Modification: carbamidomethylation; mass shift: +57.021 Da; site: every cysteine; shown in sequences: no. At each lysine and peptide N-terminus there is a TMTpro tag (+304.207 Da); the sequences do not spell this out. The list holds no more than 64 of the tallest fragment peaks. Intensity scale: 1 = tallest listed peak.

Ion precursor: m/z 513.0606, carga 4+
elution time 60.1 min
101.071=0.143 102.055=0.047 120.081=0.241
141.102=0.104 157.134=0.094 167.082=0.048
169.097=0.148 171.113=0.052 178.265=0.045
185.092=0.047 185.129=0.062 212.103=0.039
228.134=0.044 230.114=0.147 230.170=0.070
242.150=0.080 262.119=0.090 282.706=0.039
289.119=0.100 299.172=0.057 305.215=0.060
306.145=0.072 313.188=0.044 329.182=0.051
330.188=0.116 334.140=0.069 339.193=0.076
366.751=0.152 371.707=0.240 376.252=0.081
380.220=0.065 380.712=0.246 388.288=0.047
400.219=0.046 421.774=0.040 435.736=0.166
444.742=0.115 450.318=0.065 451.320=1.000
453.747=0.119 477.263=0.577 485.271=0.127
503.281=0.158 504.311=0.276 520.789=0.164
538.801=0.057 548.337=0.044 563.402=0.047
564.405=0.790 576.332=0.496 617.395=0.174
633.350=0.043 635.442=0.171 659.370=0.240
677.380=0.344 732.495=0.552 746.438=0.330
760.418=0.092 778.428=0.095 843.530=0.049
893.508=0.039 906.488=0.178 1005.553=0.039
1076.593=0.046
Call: GDVTTQVALQPALK
Reliability: 99%
Chemical formula: C79[13C]14H159N19[15N]4O27 | Precursor mass error: +0.3 ppm | Share of listed intensity explained: 63% | Bonds covered: 11 of 13 | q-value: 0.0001 | Residues the ladder does not order: G1-D2, L9-Q10
Ion assignments: 451.32 (y1); 564.41 (y2); 282.71 (y2++); 635.44 (y3); 732.50 (y4); 366.75 (y4++); 477.26 (b2); 576.33 (b3); 677.38 (b4); 778.43 (b5); 906.49 (b6); 1005.55 (b7); 1076.59 (b8); 843.53 (y5-NH3); 659.37 (b4-H2O); 760.42 (b5-H2O); 548.34 (a3); 141.10 (PA-CO internal); 157.13 (AL-CO internal); 169.10 (PA internal); 171.11 (VA internal); 185.13 (AL internal); 212.10 (TQ-H2O internal); 228.13 (QV internal); 230.11 (TQ internal); 242.15 (LQ internal); 299.17 (QVA internal); 313.19 (ALQ internal); 329.18 (TQV internal); 400.22 (TQVA internal); 101.07 (immonium Q); 305.22 (cleaved tag)

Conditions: The biological material was derived from Mus musculus. Sample details: material: heart. Cleaved with trypsin. How were the spectra acquired? On Orbitrap Fusion Lumos, using HCD.